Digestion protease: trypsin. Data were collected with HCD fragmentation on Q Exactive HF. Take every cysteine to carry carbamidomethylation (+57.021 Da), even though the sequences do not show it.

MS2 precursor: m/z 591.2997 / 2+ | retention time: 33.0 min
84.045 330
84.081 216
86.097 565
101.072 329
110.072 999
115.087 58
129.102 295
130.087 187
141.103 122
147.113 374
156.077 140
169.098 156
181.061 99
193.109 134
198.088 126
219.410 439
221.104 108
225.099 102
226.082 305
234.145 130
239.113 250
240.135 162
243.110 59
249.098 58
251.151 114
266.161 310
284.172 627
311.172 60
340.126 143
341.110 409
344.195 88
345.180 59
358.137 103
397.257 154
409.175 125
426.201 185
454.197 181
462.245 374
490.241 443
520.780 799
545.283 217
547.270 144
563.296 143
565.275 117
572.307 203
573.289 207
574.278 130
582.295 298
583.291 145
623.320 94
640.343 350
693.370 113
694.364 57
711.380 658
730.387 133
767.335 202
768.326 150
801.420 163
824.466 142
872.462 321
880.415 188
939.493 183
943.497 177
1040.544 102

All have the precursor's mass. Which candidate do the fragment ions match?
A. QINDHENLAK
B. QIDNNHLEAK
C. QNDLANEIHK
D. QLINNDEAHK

C, namely QNDLANEIHK. The b and y ion matches total 2 for A, 2 for B, 9 for C and 2 for D.

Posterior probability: 0.99
Annotated peaks: imm H (110.07), y6 (711.38), y2 (284.17), imm L/I (86.10), b3-NH3 (341.11), y1 (147.11), y5 (640.34), imm E-H2O (84.05), a1 (101.07), y2-H2O (266.16), b2-NH3 (226.08), p-H2O++ (582.30), y1-H2O (129.10), imm K-NH3 (84.08), b7-H2O (767.34), b8-H2O (880.42), y1-NH3 (130.09), y8 (939.49), b4-NH3 (454.20), y3 (397.26), b3-H2O (340.13), y7 (824.47), IH internal (251.15), y6-H2O (693.37), b3 (358.14), b2-H2O (225.10), y5-NH3 (623.32), b2 (243.11)